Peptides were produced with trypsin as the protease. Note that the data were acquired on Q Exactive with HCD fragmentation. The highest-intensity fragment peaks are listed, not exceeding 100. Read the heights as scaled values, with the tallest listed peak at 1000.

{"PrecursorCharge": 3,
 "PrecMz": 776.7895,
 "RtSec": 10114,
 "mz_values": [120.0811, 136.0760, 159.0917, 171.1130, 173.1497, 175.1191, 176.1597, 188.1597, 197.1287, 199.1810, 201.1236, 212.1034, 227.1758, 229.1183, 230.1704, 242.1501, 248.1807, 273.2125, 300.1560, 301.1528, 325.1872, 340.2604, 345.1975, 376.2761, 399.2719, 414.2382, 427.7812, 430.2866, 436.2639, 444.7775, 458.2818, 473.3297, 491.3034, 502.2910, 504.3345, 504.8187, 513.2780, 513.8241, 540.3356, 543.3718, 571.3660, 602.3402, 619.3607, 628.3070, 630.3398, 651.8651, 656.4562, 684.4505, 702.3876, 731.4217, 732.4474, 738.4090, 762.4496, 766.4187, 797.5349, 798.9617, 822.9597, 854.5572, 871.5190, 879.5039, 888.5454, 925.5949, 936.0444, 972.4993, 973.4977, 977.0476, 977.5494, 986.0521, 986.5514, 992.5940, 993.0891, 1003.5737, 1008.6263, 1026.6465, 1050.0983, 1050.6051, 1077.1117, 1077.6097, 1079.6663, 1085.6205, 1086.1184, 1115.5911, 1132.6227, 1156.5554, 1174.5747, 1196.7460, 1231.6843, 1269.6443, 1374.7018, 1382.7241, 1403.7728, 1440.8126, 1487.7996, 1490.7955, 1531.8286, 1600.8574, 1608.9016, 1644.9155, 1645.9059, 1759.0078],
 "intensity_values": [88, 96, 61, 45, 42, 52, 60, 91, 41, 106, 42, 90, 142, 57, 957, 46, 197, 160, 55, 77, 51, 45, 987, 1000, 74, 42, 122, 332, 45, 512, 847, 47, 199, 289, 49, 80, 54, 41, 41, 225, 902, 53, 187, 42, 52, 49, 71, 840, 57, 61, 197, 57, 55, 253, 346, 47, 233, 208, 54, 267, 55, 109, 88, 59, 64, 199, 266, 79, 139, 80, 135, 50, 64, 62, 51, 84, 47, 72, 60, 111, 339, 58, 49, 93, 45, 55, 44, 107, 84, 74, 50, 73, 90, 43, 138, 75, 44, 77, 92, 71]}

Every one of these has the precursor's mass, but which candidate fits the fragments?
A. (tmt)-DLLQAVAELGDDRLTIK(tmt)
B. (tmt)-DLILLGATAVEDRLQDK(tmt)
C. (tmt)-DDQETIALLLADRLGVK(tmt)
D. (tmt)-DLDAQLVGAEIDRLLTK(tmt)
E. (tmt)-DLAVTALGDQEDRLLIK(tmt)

Final answer: B, (tmt)-DLILLGATAVEDRLQDK(tmt). The matched b and y ions number 8 for A, 32 for B, 5 for C, 6 for D and 7 for E.

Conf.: 99%
Annotation: 376.2761 [y1], 345.1975 [b1], 230.1704 [tag ion], 571.3660 [b3], 458.2818 [b2], 684.4505 [b4], 444.7775 [y5^2], 797.5349 [b5], 430.2866 [a2], 502.2910 [y6^2], 879.5039 [y14^2], 977.5494 [b16^2+i], 766.4187 [y12^2], 822.9597 [y13^2], 543.3718 [a3], 854.5572 [b6], 491.3034 [y2], 977.0476 [b16^2], 732.4474 [y4], 619.3607 [y3], 227.1758 [internal LI], 986.5514 [y6-NH3], 1531.8286 [y12], 993.0891 [y16^2+i], 925.5949 [b7], 199.1810 [internal LI-CO], 1645.9059 [y13+i], 936.0444 [y15^2], 992.5940 [y16^2], 1644.9155 [y13], 301.1528 [internal GATA], 1440.8126 [b12], 656.4562 [a4], 1008.6263 [b8-H2O], 1026.6465 [b8], 1079.6663 [b9-H2O], 1115.5911 [y7-NH3], 702.3876 [y10^2], 229.1183 [internal VE], 888.5454 [y5], 1196.7460 [b10], 300.1560 [internal AVE], 513.2780 [internal DRLQ], 871.5190 [y5-NH3], 602.3402 [y3-NH3], 1403.7728 [y10], 1003.5737 [y6], 1132.6227 [y7], 651.8651 [y9^2], 798.9617 [b13^2], 242.1501 [internal LQ], 436.2639 [y5-NH3^2], 340.2604 [internal LIL], 171.1130 [internal LG], 1231.6843 [y8], 201.1236 [internal VE-CO]